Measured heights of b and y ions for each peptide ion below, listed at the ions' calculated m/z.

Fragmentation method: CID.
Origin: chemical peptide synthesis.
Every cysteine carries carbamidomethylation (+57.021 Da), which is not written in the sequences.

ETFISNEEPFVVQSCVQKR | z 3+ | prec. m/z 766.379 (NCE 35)
231.098	1	b2
303.214	4	y2
378.166	14	b3
389.205	7	y6++
431.272	4	y3
453.235	11	y7++
491.250	19	b4
502.769	13	y8++
530.341	4	y4
552.303	4	y9++
578.282	11	b5
625.837	12	y10++
674.364	82	y11++
690.372	29	y5
692.325	37	b6
738.885	161	y12++
777.404	7	y6
803.406	168	y13++
821.368	13	b7
860.428	241	y14++
903.944	999	y15++
905.462	77	y7
950.410	12	b8
960.486	182	y16++
1004.531	12	y8
1034.020	60	y17++
1062.009	12	b18++
1084.544	15	y18++
1103.599	5	y9
1194.531	3	b10
1293.600	1	b11
1520.727	1	b13

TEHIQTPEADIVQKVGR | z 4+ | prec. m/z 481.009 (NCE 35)
166.108	2	y3++
175.119	3	y1
230.156	2	y4++
231.098	15	b2
232.140	6	y2
241.124	1	b4++
267.176	2	y7+++
294.185	3	y5++
305.153	33	b5++
305.519	33	y8+++
329.198	16	y9+++
331.209	9	y3
343.719	5	y6++
355.677	172	b6++
368.156	34	b3
372.212	15	y10+++
400.261	84	y7++
404.563	999	y11+++
438.245	136	y12+++
457.775	42	y8++
468.725	22	b8++
480.932	1	y13+++
481.241	1	b4
493.293	155	y9++
504.243	12	b9++
518.626	10	y14+++
557.814	216	y10++
561.757	20	b10++
564.313	20	y15+++
582.972	6	b16+++
587.362	13	y5
606.341	765	y11++
607.327	110	y16+++
609.299	70	b5
618.299	7	b11++
656.865	76	y12++
686.431	2	y6
710.347	158	b6
720.894	2	y13++
731.862	2	b13++
777.436	3	y14++
795.910	1	b14++
845.444	1	b15++
845.965	1	y15++
936.442	1	b8
1122.506	1	b10
1235.590	1	b11

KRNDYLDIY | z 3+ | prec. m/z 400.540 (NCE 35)
143.105	1	b2++
182.081	198	y1
200.127	1	b3++
257.640	2	b4++
285.203	5	b2
295.165	7	y2
339.172	2	b5++
395.714	1	b6++
410.192	59	y3
453.227	32	b7++
509.769	999	b8++
514.273	1	b4
523.276	145	y4
536.259	1	y8++
677.337	1	b5
686.340	26	y5
790.421	1	b6
801.367	1	y6
905.448	3	b7

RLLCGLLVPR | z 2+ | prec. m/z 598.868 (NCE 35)
175.119	56	y1
270.192	13	b2
272.172	234	y2
299.208	1	y5++
300.668	4	b5++
357.210	22	b6++
371.240	66	y3
383.277	18	b3
407.734	12	y7++
413.752	19	b7++
463.286	29	b8++
464.276	23	y8++
484.324	69	y4
543.307	31	b4
600.329	14	b5
654.430	110	y6
713.413	173	b6
814.460	144	y7
826.497	323	b7
925.565	999	b8
927.544	286	y8
1022.618	127	b9
1040.629	447	y9

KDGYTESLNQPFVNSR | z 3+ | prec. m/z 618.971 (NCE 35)
238.135	2	y4++
244.129	9	b2
262.151	9	y2
283.134	2	b5++
301.151	3	b3
311.669	10	y5++
347.656	3	b6++
360.195	373	y6++
376.194	101	y3
391.172	2	b7++
447.714	15	b8++
464.214	93	b4
475.262	123	y4
481.246	89	y8++
504.735	97	b9++
537.788	40	y9++
565.262	42	b5
568.765	803	b10++
581.304	60	y10++
622.331	21	y5
645.826	12	y11++
690.825	54	b12++
694.304	51	b6
696.349	21	y12++
719.383	999	y6
740.359	55	b13++
777.881	6	y13++
781.336	43	b7
797.381	32	b14++
840.897	13	b15++
847.442	59	y7
863.905	6	y15++
894.420	126	b8
961.485	22	y8
1008.463	86	b9
1136.522	136	b10